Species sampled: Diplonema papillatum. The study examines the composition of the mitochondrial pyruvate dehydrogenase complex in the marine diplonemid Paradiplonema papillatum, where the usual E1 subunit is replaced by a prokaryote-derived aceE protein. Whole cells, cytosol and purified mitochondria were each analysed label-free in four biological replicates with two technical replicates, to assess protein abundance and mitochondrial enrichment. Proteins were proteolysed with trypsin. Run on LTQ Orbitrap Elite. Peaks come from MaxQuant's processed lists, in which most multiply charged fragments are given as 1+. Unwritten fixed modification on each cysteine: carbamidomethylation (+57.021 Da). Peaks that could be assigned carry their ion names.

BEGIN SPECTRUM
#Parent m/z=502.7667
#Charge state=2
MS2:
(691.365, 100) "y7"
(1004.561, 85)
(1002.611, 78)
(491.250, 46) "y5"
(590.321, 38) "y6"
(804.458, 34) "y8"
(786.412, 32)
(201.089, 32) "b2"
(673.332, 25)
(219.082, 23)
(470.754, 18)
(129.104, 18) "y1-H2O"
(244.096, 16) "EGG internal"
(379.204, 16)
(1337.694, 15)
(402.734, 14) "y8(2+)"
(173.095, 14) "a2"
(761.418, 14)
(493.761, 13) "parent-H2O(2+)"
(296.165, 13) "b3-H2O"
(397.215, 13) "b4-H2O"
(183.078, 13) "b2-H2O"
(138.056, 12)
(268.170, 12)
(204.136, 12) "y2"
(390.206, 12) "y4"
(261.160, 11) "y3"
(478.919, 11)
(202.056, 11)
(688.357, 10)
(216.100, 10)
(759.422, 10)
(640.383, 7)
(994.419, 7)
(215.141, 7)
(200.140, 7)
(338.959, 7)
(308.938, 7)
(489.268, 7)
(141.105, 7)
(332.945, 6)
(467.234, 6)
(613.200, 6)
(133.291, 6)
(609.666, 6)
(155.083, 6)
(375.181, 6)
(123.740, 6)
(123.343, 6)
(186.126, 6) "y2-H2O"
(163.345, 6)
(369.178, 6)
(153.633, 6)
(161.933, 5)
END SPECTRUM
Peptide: EAITVTEGGK (prob. 99%)
Calculated mass: 1003.5186 Da
Intensity explained: 44%
Bond coverage: 7 of 9
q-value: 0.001
Neutral mass: 1003.519 Da